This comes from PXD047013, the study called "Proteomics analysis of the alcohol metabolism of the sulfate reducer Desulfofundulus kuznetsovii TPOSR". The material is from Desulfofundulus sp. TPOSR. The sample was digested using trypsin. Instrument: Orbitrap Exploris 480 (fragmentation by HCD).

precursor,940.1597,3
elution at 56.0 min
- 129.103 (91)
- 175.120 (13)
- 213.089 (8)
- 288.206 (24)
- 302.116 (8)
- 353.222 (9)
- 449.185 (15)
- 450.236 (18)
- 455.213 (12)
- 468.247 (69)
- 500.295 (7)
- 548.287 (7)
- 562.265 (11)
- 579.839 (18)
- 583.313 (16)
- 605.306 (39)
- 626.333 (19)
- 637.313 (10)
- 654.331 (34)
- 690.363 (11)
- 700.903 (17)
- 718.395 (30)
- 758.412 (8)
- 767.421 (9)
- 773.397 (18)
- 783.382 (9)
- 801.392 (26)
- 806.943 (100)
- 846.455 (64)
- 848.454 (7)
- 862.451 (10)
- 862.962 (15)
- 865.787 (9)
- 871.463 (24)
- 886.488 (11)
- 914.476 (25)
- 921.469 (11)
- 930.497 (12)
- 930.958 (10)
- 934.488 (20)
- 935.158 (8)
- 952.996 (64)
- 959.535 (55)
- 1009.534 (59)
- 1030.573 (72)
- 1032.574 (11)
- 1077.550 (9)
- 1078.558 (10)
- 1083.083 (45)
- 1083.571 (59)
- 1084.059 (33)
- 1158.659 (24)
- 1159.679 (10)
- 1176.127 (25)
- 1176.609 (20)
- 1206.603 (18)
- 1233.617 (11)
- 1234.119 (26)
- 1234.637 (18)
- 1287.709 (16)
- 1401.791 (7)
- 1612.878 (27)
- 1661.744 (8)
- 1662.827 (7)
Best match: (pyro)-QIKDWFIYEPDLEKAIQLGMELR
Probability: 0.99
Also possible: nothing close
Modifications: cyclisation to pyroglutamate on the N-terminus; Molecular formula: C131H200N30O37S; Calculated monoisotopic mass: 2817.4411 Da; Precursor mass error: +5.7 ppm
Fragment annotation:
y14++ 806.943
y9+ 1030.573
b4+ 468.247
y7+ 846.455
y16++ 952.996
y17++ 1009.534
y8+ 959.535
y18++ 1083.083
y5+ 605.306
b5+ 654.331
y6+ 718.395
y14+ 1612.878
y20++ M+1 1234.119
b6+ 801.392
b7+ 914.476
y19++ 1176.127
y15++ 871.463
y10+ 1158.659
y2+ 288.206
p-NH3+++ 934.488
a5+ 626.333
b9+ 1206.603
b4-H2O+ 450.236
y10++ 579.839
a6+ 773.397
y12++ 700.903
y11+ 1287.709
int. PDLEK 583.313
y15-NH3++ 862.962
int. DWF 449.185
y1+ 175.120
int. EPDL 455.213
b15-H2O++ 921.469
int. DWFI 562.265
a7+ 886.488
y20++ 1233.617
y15-H2O++ 862.451
b8+ M+1 1078.558
b6-H2O+ 783.382
b8+ 1077.550
b3+ 353.222
int. PD 213.089
int. DW 302.116
y13++ 758.412
y4+ 548.287